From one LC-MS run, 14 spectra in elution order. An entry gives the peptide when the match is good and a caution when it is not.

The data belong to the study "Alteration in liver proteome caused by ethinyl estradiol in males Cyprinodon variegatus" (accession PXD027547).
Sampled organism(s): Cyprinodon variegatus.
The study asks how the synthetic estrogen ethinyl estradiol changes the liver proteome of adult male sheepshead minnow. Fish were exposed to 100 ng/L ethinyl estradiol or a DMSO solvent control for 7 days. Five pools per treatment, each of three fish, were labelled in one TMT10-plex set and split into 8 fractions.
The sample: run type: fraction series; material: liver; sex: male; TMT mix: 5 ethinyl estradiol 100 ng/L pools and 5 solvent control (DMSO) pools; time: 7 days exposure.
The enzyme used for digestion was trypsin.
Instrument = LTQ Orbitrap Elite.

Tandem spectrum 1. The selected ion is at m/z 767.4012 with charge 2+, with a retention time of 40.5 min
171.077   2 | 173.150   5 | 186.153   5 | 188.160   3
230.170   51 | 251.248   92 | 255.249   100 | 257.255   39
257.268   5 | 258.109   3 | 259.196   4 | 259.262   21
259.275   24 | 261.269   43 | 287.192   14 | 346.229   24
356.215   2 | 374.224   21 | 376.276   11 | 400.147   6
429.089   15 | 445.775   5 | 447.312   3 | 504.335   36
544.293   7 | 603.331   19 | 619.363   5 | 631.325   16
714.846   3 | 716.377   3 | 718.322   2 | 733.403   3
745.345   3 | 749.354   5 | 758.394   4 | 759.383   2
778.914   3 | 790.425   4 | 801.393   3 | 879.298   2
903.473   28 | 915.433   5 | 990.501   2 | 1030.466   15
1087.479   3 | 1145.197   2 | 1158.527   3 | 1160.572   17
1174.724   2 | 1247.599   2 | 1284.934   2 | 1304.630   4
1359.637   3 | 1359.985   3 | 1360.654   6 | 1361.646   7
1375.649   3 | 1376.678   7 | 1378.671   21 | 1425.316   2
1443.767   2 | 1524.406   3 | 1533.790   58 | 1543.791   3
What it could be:
#1 [+229.1629]-GSP[+15.9949]GSP[+15.9949]GNDGAK[+229.1629]: 0.75
Assigned peaks: [(230.170, "whole tag"), (258.109, "int SP[+15.9949]G"), (259.196, "a1"), (287.192, "b1"), (346.229, "a2"), (356.215, "b2-H2O"), (374.224, "b2"), (376.276, "y1"), (400.147, "int P[+15.9949]GND"), (447.312, "y2"), (504.335, "y3"), (544.293, "b4"), (603.331, "a5"), (619.363, "y4"), (631.325, "b5"), (716.377, "y5-NH3"), (733.403, "y5"), (758.394, "precursor-H2O++"), (790.425, "y6"), (801.393, "b7"), (903.473, "y7"), (915.433, "b8"), (990.501, "y8"), (1030.466, "b9"), (1087.479, "b10"), (1158.527, "b11"), (1160.572, "y10"), (1247.599, "y11"), (1533.790, "precursor")]

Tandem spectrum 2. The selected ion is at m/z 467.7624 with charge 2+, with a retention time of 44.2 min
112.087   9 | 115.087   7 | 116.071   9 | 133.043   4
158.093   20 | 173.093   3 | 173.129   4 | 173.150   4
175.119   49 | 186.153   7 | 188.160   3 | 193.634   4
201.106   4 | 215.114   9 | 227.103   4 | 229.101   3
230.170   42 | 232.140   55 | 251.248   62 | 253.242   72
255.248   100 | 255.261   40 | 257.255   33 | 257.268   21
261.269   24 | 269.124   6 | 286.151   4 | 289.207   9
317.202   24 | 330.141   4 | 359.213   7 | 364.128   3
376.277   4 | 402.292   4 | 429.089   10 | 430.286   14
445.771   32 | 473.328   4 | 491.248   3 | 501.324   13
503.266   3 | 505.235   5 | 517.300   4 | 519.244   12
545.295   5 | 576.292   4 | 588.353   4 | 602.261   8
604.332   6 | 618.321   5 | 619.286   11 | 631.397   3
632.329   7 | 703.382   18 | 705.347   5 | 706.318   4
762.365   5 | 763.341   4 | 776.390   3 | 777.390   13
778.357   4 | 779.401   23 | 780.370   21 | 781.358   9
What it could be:
#1 [+229.1629]-SIASN[+0.9840]GR: 0.98
Theoretical neutral mass: 933.5082 Da
Precursor mass error: +2.1 ppm
Species: Cyprinodon variegatus
Residues the ladder does not order: none
Assigned peaks: [(112.087, "imm R-NH3"), (158.093, "y1-NH3"), (175.119, "y1"), (215.114, "y2-NH3"), (230.170, "whole tag"), (232.140, "y2"), (289.207, "a1"), (317.202, "b1"), (330.141, "y3-NH3"), (402.292, "a2"), (430.286, "b2"), (473.328, "a3"), (501.324, "b3"), (505.235, "y5"), (588.353, "b4"), (618.321, "y6"), (703.382, "b5")]

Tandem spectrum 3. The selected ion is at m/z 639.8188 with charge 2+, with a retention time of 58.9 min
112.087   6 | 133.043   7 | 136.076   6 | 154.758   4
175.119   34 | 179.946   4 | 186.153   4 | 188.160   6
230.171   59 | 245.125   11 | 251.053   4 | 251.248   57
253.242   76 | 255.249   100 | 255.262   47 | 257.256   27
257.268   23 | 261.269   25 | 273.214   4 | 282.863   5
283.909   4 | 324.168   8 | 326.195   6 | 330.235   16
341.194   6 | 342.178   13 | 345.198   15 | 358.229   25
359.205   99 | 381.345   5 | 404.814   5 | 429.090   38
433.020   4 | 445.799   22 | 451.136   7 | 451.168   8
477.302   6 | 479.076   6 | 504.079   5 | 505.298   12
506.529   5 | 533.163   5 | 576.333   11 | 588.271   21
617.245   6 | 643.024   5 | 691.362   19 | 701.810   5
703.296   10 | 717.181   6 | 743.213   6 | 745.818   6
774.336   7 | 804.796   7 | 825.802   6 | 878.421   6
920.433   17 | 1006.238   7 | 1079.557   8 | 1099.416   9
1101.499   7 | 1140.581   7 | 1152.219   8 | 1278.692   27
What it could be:
#1 [+229.1629]-QFAN[+0.9840]NDPSR: 0.99
Theoretical neutral mass: 1277.6203 Da
Precursor mass error: +2.1 ppm
Species: Cyprinodon variegatus
Residues the ladder does not order: N5-D6, P7-S8
Assigned peaks: [(112.087, "imm R-NH3"), (175.119, "y1"), (230.171, "whole tag"), (245.125, "y2-NH3"), (330.235, "a1"), (341.194, "y3-H2O"), (342.178, "y3-NH3"), (358.229, "b1"), (359.205, "y3"), (477.302, "a2"), (505.298, "b2"), (576.333, "b3"), (588.271, "y5"), (691.362, "b4"), (703.296, "y6"), (774.336, "y7"), (920.433, "b6")]

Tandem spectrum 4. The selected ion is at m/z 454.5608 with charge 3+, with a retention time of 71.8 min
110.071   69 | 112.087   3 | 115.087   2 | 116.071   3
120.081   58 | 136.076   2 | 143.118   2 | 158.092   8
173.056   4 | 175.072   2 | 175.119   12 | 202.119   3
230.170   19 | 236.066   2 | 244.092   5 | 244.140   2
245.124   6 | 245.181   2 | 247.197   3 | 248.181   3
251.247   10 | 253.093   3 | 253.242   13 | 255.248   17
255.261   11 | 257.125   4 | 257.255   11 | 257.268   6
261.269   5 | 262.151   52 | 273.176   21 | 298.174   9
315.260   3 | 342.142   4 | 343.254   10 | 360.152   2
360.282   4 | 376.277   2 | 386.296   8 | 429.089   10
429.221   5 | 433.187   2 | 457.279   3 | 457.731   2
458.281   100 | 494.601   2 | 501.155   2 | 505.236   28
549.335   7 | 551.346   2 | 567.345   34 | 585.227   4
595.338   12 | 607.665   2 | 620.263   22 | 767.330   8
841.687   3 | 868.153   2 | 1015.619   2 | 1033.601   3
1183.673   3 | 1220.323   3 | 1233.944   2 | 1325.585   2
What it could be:
#1 [+229.1629]-LDHFN[+0.9840]GADSR: 0.99
Theoretical neutral mass: 1360.6574 Da
Precursor mass error: +2.3 ppm
Species: Cyprinodon variegatus
Residues the ladder does not order: A7-D8
Assigned peaks: [(110.071, "imm H"), (112.087, "imm R-NH3"), (120.081, "imm F"), (158.092, "y1-NH3"), (173.056, "int N[+0.9840]G"), (175.119, "y1"), (230.170, "whole tag"), (244.092, "int N[+0.9840]GA"), (244.140, "y2-H2O"), (245.124, "y2-NH3"), (253.093, "int DH"), (262.151, "y2"), (298.174, "b3++"), (315.260, "a1"), (343.254, "b1"), (360.152, "y3-NH3"), (429.221, "b5++"), (457.731, "b6++"), (458.281, "b2"), (505.236, "y5"), (567.345, "a3"), (595.338, "b3"), (620.263, "y6"), (767.330, "y7")]

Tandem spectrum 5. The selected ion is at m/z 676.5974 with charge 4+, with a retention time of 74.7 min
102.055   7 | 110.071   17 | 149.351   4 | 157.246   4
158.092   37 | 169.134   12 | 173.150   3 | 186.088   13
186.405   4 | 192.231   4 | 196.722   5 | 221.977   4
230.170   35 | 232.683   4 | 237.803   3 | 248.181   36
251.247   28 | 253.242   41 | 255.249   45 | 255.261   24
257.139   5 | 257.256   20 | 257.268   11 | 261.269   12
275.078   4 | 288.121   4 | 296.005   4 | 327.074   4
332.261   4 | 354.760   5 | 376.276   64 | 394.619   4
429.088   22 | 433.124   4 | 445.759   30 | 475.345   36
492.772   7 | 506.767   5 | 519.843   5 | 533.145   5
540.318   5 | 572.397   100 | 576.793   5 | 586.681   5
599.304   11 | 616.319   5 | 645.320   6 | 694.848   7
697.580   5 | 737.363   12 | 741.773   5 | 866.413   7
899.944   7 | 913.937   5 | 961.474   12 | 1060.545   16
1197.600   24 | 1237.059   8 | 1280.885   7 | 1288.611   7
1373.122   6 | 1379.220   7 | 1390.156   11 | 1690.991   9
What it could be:
#1 [+229.1629]-GAGE[+57.0215]TTGTVHFEQENESAPVK[+229.1629]: 0.35
Assigned peaks: [(102.055, "imm E"), (110.071, "imm H"), (230.170, "whole tag"), (288.121, "int ESA"), (376.276, "y1"), (475.345, "y2"), (572.397, "y3"), (599.304, "b10++"), (737.363, "b12++"), (913.937, "b15-H2O++"), (961.474, "b8"), (1060.545, "b9"), (1197.600, "b10")]

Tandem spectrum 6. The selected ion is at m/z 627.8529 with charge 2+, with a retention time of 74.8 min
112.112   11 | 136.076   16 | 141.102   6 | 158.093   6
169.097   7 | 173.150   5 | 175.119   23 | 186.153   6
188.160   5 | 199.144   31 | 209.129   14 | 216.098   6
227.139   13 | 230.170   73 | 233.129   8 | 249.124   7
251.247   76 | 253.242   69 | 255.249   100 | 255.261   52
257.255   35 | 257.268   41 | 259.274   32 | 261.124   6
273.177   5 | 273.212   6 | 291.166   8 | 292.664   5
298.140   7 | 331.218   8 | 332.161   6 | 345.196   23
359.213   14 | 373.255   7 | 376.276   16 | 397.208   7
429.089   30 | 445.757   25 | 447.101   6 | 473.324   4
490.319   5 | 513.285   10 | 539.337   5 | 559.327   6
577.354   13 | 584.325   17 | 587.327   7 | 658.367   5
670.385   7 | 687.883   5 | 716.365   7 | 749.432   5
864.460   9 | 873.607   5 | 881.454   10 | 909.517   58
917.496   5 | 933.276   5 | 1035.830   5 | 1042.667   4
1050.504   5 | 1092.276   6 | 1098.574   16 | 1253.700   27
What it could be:
#1 [+229.1629]-DPAAPAEVVR as its M+1 isotope: 0.90
Theoretical neutral mass: 1252.6978 Da
Species: Cyprinodon variegatus
Residues the ladder does not order: P2-A3, P5-E7
Assigned peaks: [(158.093, "y1-NH3"), (175.119, "y1"), (230.170, "whole tag"), (345.196, "b1"), (373.255, "y3"), (513.285, "b3"), (584.325, "b4"), (670.385, "y6"), (881.454, "b7"), (909.517, "y9"), (1253.700, "precursor")]

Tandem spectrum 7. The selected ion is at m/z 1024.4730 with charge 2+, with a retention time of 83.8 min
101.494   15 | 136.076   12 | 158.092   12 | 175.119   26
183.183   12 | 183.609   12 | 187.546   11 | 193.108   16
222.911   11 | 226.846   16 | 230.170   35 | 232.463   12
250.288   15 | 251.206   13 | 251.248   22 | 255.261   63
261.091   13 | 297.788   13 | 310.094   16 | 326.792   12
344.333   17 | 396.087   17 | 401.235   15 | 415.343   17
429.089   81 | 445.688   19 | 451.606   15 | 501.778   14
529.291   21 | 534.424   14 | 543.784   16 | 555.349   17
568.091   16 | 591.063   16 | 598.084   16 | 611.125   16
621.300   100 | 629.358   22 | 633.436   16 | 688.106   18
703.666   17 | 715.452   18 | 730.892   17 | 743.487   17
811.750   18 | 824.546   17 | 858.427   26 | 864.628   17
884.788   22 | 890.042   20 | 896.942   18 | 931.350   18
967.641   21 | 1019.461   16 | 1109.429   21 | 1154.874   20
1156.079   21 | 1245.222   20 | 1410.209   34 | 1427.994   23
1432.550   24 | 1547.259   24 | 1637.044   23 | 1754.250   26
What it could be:
#1 [+229.1629]-GNAGQSNYGYAN[+0.9840]SVMER: 0.50
Assigned peaks: [(136.076, "imm Y"), (158.092, "y1-NH3"), (175.119, "y1"), (230.170, "whole tag"), (401.235, "b2"), (529.291, "b4"), (621.300, "y5"), (858.427, "b7")]

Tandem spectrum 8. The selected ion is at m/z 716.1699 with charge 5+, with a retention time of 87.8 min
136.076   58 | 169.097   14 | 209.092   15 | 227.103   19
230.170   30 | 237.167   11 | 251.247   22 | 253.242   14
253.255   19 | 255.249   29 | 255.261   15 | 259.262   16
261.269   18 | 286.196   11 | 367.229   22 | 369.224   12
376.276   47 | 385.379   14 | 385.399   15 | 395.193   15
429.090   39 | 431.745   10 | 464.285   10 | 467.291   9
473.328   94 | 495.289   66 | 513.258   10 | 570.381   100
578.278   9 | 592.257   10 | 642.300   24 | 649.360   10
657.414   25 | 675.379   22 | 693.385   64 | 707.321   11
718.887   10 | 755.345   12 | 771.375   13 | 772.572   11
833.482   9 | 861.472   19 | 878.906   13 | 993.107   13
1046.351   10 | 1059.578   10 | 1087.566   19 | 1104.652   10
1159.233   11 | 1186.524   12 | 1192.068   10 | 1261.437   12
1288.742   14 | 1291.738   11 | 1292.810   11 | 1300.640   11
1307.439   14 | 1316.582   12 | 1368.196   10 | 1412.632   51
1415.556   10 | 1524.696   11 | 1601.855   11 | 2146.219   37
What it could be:
#1 [+229.1629]-HQPTPAPEPPQK[+229.1629]DDDEEEYVSASPPK[+229.1629] as its M+1 isotope: 0.90
Theoretical neutral mass: 3574.8036 Da
Species: Cyprinodon variegatus
Residues the ladder does not order: P3-T4, P5-A6, P7-E8, P9-A22
Assigned peaks: [(136.076, "imm Y"), (169.097, "int PA"), (209.092, "int PE-H2O"), (227.103, "int PE"), (230.170, "whole tag"), (237.167, "y2++"), (367.229, "b1"), (376.276, "y1"), (395.193, "int PAPE"), (467.291, "a2"), (473.328, "y2"), (495.289, "b2"), (570.381, "y3"), (657.414, "y4"), (675.379, "b4-H2O"), (693.385, "b4"), (833.482, "a6"), (861.472, "b6"), (1059.578, "a8"), (1087.566, "b8"), (1300.640, "y19-H2O++")]

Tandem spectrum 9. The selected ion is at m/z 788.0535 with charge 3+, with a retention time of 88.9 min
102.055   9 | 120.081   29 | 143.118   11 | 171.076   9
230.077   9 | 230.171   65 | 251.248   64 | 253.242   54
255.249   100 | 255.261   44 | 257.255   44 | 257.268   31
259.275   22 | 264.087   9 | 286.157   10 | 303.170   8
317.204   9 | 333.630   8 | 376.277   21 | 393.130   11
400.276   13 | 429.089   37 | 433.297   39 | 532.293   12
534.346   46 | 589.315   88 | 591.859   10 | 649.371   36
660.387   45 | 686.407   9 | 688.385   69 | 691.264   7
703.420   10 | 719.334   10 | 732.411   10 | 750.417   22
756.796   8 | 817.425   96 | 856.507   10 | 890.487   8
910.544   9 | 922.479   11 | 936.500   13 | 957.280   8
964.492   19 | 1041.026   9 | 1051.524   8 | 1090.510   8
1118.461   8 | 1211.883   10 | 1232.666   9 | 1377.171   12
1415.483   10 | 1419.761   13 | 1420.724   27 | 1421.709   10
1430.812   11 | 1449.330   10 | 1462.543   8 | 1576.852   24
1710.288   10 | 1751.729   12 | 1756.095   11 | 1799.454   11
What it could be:
#1 [+229.1629]-SQSGVEFSTSGSN[+0.9840]NTDTGK[+229.1629]: 0.45
#2 [+229.1629]-SQSGVEFSTSGSNN[+0.9840]TDTGK[+229.1629]: 0.45
Species: Cyprinodon variegatus
Assigned peaks under the best match: [(102.055, "imm E"), (120.081, "imm F"), (230.171, "whole tag"), (317.204, "b1"), (376.277, "y1"), (433.297, "y2"), (532.293, "b3"), (534.346, "y3"), (589.315, "b4"), (649.371, "y4"), (660.387, "a5"), (688.385, "b5"), (732.411, "y5-H2O"), (750.417, "y5"), (817.425, "b6"), (936.500, "a7"), (964.492, "b7"), (1051.524, "b8")]

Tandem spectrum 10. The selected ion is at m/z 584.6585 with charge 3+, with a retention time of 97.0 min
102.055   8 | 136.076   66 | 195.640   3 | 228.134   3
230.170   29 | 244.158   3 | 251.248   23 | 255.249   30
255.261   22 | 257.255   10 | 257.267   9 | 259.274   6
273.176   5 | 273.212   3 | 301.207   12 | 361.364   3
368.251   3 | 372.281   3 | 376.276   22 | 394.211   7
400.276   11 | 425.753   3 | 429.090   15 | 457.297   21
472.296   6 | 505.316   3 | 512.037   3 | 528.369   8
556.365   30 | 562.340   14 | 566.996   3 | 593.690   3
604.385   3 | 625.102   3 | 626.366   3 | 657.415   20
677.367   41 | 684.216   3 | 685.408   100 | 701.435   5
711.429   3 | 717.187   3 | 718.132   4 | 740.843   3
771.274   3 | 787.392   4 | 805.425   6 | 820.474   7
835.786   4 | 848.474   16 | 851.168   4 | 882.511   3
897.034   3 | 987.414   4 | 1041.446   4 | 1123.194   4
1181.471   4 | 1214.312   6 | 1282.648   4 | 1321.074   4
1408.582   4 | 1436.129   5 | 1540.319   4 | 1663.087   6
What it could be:
#1 [+229.1629]-AVGVEYVQN[+0.9840]GEK[+229.1629]: 0.90
Theoretical neutral mass: 1750.9507 Da
Precursor mass error: +1.7 ppm
Residues the ladder does not order: none
Assigned peaks: [(102.055, "imm E"), (136.076, "imm Y"), (228.134, "int VQ"), (230.170, "whole tag"), (244.158, "y2-H2O++"), (273.212, "a1"), (301.207, "b1"), (372.281, "a2"), (376.276, "y1"), (394.211, "y5-H2O++"), (400.276, "b2"), (457.297, "b3"), (505.316, "y2"), (528.369, "a4"), (556.365, "b4"), (562.340, "y3"), (657.415, "a5"), (677.367, "y4"), (685.408, "b5"), (805.425, "y5"), (820.474, "a6"), (848.474, "b6")]

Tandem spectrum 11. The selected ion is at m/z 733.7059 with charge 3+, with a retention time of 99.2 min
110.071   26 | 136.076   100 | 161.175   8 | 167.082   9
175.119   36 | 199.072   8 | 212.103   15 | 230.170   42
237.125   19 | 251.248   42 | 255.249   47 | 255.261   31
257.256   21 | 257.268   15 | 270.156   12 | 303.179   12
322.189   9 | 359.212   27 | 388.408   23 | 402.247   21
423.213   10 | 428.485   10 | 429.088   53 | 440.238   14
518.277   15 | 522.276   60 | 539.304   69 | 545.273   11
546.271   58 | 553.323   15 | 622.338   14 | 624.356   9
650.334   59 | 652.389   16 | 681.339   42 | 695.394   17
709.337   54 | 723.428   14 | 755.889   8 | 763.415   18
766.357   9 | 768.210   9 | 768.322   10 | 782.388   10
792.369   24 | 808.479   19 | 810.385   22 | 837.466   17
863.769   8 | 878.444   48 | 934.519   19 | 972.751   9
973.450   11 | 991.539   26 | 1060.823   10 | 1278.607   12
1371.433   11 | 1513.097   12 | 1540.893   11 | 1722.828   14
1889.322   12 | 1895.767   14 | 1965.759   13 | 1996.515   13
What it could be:
#1 [+229.1629]-EYQLDTNN[+0.9840]GPNALHGGLR: 0.80
#2 [+229.1629]-EYQLDTN[+0.9840]NGPNALHGGLR: 0.10
Assigned peaks under the best match: [(110.071, "imm H"), (136.076, "imm Y"), (175.119, "y1"), (212.103, "int PN"), (230.170, "whole tag"), (270.156, "y5++"), (322.189, "int ALH"), (359.212, "b1"), (402.247, "y4"), (522.276, "b2"), (539.304, "y5"), (545.273, "y11-NH3++"), (622.338, "a3"), (650.334, "b3"), (652.389, "y6"), (723.428, "y7"), (763.415, "b4"), (837.466, "y8"), (878.444, "b5"), (934.519, "y9"), (991.539, "y10")]

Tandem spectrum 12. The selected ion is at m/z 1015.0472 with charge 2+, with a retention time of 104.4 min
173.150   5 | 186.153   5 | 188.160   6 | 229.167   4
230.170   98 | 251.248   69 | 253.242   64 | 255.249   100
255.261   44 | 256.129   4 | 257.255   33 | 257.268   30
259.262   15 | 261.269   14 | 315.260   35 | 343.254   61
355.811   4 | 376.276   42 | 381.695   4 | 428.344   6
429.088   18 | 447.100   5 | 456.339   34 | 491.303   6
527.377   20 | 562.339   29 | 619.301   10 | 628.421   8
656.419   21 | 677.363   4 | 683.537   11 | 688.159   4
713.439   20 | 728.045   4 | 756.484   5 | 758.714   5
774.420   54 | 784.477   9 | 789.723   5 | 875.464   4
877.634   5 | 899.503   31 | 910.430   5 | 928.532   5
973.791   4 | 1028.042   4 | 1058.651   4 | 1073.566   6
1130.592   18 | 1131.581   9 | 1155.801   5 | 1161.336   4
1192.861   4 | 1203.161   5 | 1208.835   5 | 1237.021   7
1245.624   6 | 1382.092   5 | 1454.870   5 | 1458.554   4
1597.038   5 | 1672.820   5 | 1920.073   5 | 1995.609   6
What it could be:
#1 [+229.1629]-IIAEGAN[+0.9840]GPTTPDADK[+229.1629]: 0.90
Theoretical neutral mass: 2028.0781 Da
Precursor mass error: +0.9 ppm
Species: Cyprinodon variegatus
Residues the ladder does not order: P9-T10
Assigned peaks: [(230.170, "whole tag"), (256.129, "int GPT"), (315.260, "a1"), (343.254, "b1"), (376.276, "y1"), (428.344, "a2"), (456.339, "b2"), (491.303, "y2"), (527.377, "b3"), (562.339, "y3"), (628.421, "a4"), (656.419, "b4"), (677.363, "y4"), (713.439, "b5"), (756.484, "a6"), (774.420, "y5"), (784.477, "b6"), (875.464, "y6"), (899.503, "b7"), (1073.566, "y8"), (1130.592, "y9"), (1245.624, "y10")]

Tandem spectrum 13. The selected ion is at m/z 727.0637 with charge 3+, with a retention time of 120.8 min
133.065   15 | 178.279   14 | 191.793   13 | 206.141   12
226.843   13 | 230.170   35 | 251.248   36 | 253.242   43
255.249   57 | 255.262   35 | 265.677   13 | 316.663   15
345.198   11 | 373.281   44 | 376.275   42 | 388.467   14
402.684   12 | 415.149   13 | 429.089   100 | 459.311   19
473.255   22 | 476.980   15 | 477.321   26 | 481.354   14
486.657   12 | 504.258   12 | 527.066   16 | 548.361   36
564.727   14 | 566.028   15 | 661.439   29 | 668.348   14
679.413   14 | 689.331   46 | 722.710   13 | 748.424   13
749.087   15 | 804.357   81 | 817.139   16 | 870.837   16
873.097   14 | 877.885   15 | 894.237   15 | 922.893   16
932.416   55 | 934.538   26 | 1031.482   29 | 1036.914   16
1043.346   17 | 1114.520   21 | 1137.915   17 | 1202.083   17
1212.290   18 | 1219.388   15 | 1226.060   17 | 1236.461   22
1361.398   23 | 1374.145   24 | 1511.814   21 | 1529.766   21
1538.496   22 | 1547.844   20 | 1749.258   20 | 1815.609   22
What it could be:
#1 [+229.1629]-DQTDDQVTIDSALATK[+229.1629]: 0.90
Theoretical neutral mass: 2178.1422 Da
Precursor mass error: +12.4 ppm
Residues the ladder does not order: T3-D4, T8-I9, D10-A12
Assigned peaks: [(230.170, "whole tag"), (265.677, "y3-H2O++"), (345.198, "b1"), (376.275, "y1"), (459.311, "y2-H2O"), (473.255, "b2"), (477.321, "y2"), (548.361, "y3"), (661.439, "y4"), (689.331, "b4"), (804.357, "b5"), (932.416, "b6"), (934.538, "y7"), (1031.482, "b7"), (1114.520, "b8-H2O")]

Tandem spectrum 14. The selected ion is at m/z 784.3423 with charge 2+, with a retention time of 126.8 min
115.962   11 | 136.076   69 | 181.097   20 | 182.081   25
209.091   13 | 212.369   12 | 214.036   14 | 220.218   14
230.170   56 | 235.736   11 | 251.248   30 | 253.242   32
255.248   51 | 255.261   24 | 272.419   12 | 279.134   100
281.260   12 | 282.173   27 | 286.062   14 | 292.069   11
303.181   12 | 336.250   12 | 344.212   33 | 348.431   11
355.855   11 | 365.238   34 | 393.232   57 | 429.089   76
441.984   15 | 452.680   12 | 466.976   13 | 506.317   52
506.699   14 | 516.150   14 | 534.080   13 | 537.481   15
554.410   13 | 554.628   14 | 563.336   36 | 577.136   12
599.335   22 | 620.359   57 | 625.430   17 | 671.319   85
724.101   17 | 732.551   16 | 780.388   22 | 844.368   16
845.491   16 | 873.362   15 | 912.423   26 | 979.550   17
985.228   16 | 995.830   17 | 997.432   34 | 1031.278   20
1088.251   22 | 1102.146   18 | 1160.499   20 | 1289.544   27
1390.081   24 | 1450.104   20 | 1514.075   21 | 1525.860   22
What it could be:
#1 [+229.1629]-YIGGC[+57.0215]C[+57.0215]GYEPY: 0.99
Theoretical neutral mass: 1566.6686 Da
Precursor mass error: +0.9 ppm
Residues the ladder does not order: C6-G7
Assigned peaks: [(136.076, "imm Y"), (182.081, "y1"), (230.170, "whole tag"), (279.134, "y2"), (365.238, "a1"), (393.232, "b1"), (506.317, "b2"), (563.336, "b3"), (620.359, "b4"), (780.388, "b5"), (997.432, "b7"), (1160.499, "b8"), (1289.544, "b9")]